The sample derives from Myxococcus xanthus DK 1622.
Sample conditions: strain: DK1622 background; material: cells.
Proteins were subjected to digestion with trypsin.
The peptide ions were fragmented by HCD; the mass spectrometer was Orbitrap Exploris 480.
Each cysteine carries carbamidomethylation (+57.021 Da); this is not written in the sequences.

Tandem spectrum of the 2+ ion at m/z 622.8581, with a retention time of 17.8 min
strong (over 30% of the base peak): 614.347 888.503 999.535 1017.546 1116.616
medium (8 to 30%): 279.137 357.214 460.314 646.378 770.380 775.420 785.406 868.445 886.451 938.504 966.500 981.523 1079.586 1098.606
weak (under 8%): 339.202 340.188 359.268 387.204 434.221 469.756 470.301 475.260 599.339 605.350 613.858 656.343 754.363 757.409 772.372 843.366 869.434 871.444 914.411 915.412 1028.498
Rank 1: KVELEGETIVK 99%
Modified residues: none | Calculated monoisotopic mass: 1243.7024 Da | Precursor error: -0.6 ppm | Backbone bonds with an ion: 9 of 10 | Source protein: NADH-quinone oxidoreductase subunit D (nuoD, Q1D8S7) | Species: Myxococcus xanthus | Observed mass: 1243.702 Da | Peptide ends: one end was not made by the enzyme | Order not fixed by the main ion series: G6-E7
Labelled peaks: 1017.546: y9, 1116.616: y10, 999.535: b9, 614.347: prec-NH3²⁺, 888.503: y8, 775.420: y7, 646.378: y6, 886.451: b8, 1098.606: b10, 357.214: b3, 460.314: y4, 868.445: b8-H2O, 981.523: b9-H2O, 785.406: b7, 599.339: b5, 613.858: prec-H2O²⁺, 339.202: b3-H2O, 470.301: b4, 359.268: y3, 869.434: b8-NH3, 340.188: b3-NH3, 757.409: y7-H2O